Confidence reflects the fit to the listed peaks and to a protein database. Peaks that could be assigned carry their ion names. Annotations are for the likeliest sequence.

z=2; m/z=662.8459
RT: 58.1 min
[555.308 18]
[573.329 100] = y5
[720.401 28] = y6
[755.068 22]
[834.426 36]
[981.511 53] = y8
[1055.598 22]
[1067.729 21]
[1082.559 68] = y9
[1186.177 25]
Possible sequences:
  EITFNFPTIDK	firm, 99%
Calculated mass: 1323.6711 Da
Intensity explained: 63%
Source protein: Ribulose bisphosphate carboxylase large chain (rbcL, O03042)
Protein positions: 464-474
Organism: Arabidopsis thaliana
Order taken from the database: E1-I2, F4-N5, P7-K11

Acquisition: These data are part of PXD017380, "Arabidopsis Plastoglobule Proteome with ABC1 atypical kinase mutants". Species sampled: Arabidopsis thaliana. Peptides were produced with trypsin as the protease. Instrument for these spectra: Q Exactive.